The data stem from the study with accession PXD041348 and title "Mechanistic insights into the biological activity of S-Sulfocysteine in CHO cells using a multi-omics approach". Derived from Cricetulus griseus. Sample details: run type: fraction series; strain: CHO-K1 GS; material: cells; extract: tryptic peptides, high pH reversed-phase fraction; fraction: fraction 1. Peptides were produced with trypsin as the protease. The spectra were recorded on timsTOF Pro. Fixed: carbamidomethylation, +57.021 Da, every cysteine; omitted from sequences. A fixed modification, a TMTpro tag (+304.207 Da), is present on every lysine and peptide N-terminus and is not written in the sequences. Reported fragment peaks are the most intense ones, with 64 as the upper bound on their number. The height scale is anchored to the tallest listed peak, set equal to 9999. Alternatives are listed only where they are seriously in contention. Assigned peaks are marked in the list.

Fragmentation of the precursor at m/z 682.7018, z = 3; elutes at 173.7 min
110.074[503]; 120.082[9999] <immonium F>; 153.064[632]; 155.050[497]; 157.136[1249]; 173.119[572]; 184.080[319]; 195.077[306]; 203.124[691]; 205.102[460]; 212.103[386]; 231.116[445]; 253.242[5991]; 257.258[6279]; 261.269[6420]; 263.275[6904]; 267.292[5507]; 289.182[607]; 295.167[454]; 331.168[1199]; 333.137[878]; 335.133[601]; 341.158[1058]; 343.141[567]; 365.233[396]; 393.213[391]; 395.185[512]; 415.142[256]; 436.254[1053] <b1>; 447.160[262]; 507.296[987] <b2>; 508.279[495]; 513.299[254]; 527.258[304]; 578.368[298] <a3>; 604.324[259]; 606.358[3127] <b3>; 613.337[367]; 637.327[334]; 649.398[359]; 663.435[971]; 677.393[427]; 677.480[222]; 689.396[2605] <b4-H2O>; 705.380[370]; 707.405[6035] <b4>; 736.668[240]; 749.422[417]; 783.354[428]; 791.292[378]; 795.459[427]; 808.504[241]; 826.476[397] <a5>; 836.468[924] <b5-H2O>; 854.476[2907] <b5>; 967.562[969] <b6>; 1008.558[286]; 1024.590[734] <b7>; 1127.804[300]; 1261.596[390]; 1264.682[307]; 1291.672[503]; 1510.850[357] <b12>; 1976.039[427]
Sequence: MAVTFIGNSTAIQELF
Certainty: 99%
Modified residues: only the fixed ones
Chemical formula: C87[13C]7H149N19[15N]2O27S
Calculated mass: 2045.0828 Da
Mass error: +0.4 ppm
Matched intensity: 36%
Backbone bonds with an ion: 8 of 15
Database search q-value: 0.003
Cleavage: one end was not made by the enzyme
Order not fixed by the main ion series: N8-I12, Q13-F16